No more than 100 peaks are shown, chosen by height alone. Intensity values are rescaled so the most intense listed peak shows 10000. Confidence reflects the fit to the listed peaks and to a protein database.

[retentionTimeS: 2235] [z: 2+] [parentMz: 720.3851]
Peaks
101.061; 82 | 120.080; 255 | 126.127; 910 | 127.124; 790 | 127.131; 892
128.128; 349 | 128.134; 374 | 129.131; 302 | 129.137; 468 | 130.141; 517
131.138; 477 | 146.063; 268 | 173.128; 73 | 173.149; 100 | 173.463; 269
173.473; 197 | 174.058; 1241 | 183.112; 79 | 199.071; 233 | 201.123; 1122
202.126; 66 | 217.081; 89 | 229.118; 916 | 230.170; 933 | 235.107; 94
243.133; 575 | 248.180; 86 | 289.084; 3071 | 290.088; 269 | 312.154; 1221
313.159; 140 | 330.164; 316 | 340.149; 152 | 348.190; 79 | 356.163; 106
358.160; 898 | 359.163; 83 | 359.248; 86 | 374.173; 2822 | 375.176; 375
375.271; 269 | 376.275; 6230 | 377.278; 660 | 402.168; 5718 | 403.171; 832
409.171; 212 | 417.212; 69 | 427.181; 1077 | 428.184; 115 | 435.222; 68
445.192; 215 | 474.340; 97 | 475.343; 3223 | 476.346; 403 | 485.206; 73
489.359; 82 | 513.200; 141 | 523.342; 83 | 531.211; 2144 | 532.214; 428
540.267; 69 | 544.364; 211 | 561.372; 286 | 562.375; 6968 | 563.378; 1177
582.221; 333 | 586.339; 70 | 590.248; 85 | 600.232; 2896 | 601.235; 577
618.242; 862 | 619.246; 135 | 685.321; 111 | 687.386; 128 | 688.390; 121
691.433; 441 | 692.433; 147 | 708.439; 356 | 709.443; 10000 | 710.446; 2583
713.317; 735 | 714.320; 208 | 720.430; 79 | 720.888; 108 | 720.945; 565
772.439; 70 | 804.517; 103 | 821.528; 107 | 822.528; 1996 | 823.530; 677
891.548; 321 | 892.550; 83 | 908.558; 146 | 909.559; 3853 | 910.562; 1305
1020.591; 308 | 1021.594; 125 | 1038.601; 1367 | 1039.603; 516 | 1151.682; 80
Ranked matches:
1. (ac)-MDLESLFSVK(tmt) [99%]
Molecular formula: C62[13C]4H107N12[15N]O20S | Precursor mass error: -1.7 ppm | Intensity explained: 93% | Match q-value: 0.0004 | Species: Chaetomium thermophilum
Explained peaks: 120.080 -> imm(F), 126.127 -> tag reporter, 127.124 -> tag reporter, 127.131 -> tag reporter, 128.128 -> tag reporter, 128.134 -> tag reporter, 129.131 -> tag reporter, 129.137 -> tag reporter, 130.141 -> tag reporter, 131.138 -> tag reporter, 146.063 -> a1, 173.128 -> internal SL-CO, 174.058 -> b1, 183.112 -> internal SL-H2O, 199.071 -> internal ES-H2O, 201.123 -> internal SL, 202.126 -> internal SL iso1, 217.081 -> internal ES, 229.118 -> internal DL, 230.170 -> cleaved tag, 235.107 -> internal FS, 243.133 -> internal LE, 289.084 -> b2, 290.088 -> b2 iso1, 312.154 -> internal LES-H2O, 313.159 -> internal LES-H2O iso1, 330.164 -> internal LES, 340.149 -> internal DLE-H2O, 348.190 -> internal SLF, 358.160 -> internal DLE, 359.163 -> internal DLE iso1, 359.248 -> y1-NH3, 374.173 -> a3, 375.176 -> a3 iso1, 376.275 -> y1, 377.278 -> y1 iso1, 402.168 -> b3, 403.171 -> b3 iso1, 435.222 -> internal SLFS, 445.192 -> internal DLES, 475.343 -> y2, 476.346 -> y2 iso1, 513.200 -> b4-H2O, 531.211 -> b4, 532.214 -> b4 iso1, 544.364 -> y3-H2O, 562.375 -> y3, 563.378 -> y3 iso1, 590.248 -> a5, 600.232 -> b5-H2O, 601.235 -> b5-H2O iso1, 618.242 -> b5, 619.246 -> b5 iso1, 691.433 -> y4-H2O, 692.433 -> y4-H2O iso1, 709.443 -> y4, 710.446 -> y4 iso1, 713.317 -> b6-H2O, 714.320 -> b6-H2O iso1, 804.517 -> y5-H2O, 822.528 -> y5, 823.530 -> y5 iso1, 891.548 -> y6-H2O, 892.550 -> y6-H2O iso1, 909.559 -> y6, 910.562 -> y6 iso1, 1020.591 -> y7-H2O, 1021.594 -> y7-H2O iso1, 1038.601 -> y7, 1039.603 -> y7 iso1, 1151.682 -> y8

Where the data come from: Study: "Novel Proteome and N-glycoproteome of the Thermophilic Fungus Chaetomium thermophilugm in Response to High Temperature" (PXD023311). organism=Thermochaetoides thermophila. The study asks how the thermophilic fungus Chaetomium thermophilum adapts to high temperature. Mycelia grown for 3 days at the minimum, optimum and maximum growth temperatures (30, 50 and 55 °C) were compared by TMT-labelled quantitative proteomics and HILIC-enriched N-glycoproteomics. Recorded for this sample: strain: CGMCC 3.17990; material: mycelium; medium: CCM medium; time: 3 days growth; temperature: 30, 50 and 55 °C mixed in one TMT set; fraction: 2. Proteins were digested with trypsin. Instrument: Q Exactive Plus; fragmentation: HCD.